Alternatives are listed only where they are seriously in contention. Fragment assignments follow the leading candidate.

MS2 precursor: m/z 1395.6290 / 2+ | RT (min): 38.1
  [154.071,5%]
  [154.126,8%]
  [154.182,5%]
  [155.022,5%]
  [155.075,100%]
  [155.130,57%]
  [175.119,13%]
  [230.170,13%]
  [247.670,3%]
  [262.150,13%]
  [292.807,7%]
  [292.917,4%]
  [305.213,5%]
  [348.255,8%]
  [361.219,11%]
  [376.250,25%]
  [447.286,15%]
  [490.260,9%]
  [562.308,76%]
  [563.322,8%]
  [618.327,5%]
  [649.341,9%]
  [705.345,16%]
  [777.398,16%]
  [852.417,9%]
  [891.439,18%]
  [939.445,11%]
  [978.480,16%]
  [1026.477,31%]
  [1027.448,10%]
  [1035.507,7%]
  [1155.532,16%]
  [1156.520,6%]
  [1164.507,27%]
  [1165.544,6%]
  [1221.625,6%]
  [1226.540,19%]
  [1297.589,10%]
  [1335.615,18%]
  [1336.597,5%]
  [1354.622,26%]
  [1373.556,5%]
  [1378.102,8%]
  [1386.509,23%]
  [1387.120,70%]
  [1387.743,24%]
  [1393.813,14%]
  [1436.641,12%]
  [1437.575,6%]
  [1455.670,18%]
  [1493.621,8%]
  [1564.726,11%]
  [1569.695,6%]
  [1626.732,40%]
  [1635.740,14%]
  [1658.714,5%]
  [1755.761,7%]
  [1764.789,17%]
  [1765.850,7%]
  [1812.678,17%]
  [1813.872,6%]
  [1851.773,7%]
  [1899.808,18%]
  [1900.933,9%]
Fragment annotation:
175.119,y1
262.150,y2
305.213,cleaved tag
348.255,a1
361.219,y3
376.250,b1
447.286,b2
490.260,y4
562.308,b3
618.327,y5
649.341,b4
705.345,y6
777.398,b5
852.417,y7
891.439,b6
939.445,y8
978.480,b7
1026.477,y9
1035.507,b8
1155.532,y10
1297.589,y12
1335.615,b11
1336.597,y13-H2O
1354.622,y13
1387.120,p-NH3++
1436.641,b12
1455.670,y14
1564.726,b14
1569.695,y15
1626.732,y16
1635.740,b15
1755.761,y17
1764.789,b16
1899.808,y19
Candidate: [TMTpro]-AADSQNSGEGNTGAAESSFSQEVSR, probability 99%
Mods: a TMTpro tag on the N-terminus
Elemental formula: C105[13C]7H177N33[15N]2O48
Monoisotopic mass: 2789.2661 Da
Mass error: -8.1 ppm
Explained intensity: 58%
Bond coverage: 24 of 24
Source protein: Nucleoprotein TPR (TPR, P12270)
Position in protein: 2031-2055
Precursor neutral mass: 2789.243 Da

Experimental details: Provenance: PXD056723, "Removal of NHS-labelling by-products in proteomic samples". Organisms in this study: Homo sapiens and Bos taurus. Conditions of this sample: strain: Expi293; material: cell line tryptic peptides; treatment: Tris quench. Proteins were digested with trypsin. The spectra come from Orbitrap Ascend, and fragmentation was by HCD.